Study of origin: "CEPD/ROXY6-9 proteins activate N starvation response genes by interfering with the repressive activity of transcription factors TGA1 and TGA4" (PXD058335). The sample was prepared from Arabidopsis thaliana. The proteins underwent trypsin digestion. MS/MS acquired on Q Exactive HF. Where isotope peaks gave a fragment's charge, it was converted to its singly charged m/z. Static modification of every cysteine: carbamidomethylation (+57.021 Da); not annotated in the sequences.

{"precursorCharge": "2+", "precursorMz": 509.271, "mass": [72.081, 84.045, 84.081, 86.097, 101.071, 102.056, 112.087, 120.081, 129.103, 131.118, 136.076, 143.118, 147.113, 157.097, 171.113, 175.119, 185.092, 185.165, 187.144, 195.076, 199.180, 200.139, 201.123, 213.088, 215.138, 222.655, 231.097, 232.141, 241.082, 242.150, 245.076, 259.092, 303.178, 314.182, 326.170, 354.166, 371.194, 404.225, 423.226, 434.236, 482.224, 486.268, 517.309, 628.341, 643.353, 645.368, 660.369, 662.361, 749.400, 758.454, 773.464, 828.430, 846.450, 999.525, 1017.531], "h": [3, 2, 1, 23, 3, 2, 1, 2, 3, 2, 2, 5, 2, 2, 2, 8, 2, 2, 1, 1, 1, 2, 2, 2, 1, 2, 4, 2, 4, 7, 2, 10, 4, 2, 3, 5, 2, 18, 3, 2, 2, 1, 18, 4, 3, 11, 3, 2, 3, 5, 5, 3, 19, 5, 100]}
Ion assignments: precursor = 1017.531 | imm(L/I) = 86.097 | y1 = 175.119 | y6 = 773.464 | y5-NH3 = 643.353 | y5 = 660.369 | imm(E) = 102.056 | imm(E-H2O) = 84.045 | b2 = 245.076 | imm(R-NH3) = 112.087
Ranked matches:
1) [+27.9949]-SEISELRR	30%
2) S[+27.9949]EISELRR	10%
Measured neutral mass: 1016.527 Da